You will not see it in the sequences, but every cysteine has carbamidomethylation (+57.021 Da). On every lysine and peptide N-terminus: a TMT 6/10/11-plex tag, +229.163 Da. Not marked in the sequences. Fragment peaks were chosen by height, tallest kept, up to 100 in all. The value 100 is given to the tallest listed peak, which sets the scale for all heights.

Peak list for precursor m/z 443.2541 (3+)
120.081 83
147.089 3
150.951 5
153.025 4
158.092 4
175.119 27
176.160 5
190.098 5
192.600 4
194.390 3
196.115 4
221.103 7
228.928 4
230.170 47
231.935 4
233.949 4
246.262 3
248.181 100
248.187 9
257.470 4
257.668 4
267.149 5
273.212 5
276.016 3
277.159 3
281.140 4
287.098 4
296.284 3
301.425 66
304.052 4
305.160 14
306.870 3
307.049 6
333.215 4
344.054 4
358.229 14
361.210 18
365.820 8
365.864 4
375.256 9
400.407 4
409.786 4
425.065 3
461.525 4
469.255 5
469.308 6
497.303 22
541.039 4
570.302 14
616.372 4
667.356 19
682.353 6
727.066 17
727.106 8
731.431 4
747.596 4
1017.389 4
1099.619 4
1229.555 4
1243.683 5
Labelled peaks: imm. F = 120.081, y_1-17 = 158.092, y_1 = 175.119, intact tag = 230.170, b_2^2 = 257.668, y_2-17 = 305.160, b_1 = 358.229, y_3 = 469.255, b_2-17 = 497.303, y_4 = 570.302, y_5 = 667.356
Shortlist:
1) QRFPTFFR (0.99)
Mods: only the fixed ones
Calculated mass: 1326.7400 Da
Error: +0.4 ppm
Intensity explained: 38%
Backbone bonds with an ion: 6 of 7
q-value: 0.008
Protein match: Gamma-aminobutyric acid type B receptor subunit 1 (Gabbr1, Q9WV18)
Protein positions: 277-284
Species: Mus musculus
Neutral mass: 1326.740 Da
Residues whose order the peaks leave open: none

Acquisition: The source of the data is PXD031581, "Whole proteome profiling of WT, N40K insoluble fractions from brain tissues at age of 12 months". Sample source (organism): Mus musculus. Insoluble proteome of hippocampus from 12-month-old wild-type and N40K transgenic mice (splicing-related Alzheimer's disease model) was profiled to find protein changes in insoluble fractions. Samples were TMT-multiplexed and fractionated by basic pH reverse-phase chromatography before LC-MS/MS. Sample conditions: run type: fraction series; material: hippocampus; time: 12 months of age; extract: RIPA-insoluble fraction (8 M urea, 2% SDS); tmt mix: wild type and N40K transgenic; fraction: 25. Protein cleavage by trypsin. Fragmentation was carried out by HCD, with Q Exactive HF as the instrument.